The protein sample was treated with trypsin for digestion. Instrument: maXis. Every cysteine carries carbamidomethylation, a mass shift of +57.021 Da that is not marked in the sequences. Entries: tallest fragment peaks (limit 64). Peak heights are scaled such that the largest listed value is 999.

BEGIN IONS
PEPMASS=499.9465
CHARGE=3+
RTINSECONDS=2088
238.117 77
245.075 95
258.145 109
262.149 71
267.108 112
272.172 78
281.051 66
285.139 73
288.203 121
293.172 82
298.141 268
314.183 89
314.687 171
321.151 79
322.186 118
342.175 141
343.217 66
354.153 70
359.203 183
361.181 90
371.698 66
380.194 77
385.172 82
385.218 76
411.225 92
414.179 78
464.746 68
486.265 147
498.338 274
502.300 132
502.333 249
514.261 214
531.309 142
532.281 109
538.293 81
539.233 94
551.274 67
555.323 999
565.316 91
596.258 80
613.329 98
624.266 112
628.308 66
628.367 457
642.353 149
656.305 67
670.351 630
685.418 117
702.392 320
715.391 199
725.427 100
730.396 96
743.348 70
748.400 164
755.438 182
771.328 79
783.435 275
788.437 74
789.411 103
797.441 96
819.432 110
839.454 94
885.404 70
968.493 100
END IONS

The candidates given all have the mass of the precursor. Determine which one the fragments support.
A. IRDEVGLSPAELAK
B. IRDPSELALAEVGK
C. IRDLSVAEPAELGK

IRDEVGLSPAELAK, option A. Looking at matched b and y ions, we get 9 for A, 1 for B and 3 for C.

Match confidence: firm
Fragment matches:
- internal GLS, 258.145
- internal PAE, 298.141
- y6^2, 314.687
- internal SPAE, 385.172
- b3, 385.218
- internal PAEL, 411.225
- a4, 486.265
- b4, 514.261
- y5, 531.309
- b5, 613.329
- y6, 628.367
- a6, 642.353
- b6, 670.351
- y7, 715.391
- a7, 755.438
- b7, 783.435
Another precursor seems to contribute: SSDEIEHFPVPSR (3+), giving y2 262.149, y3 359.203, y5 555.323, y6 702.392, y7 839.454, y8 968.493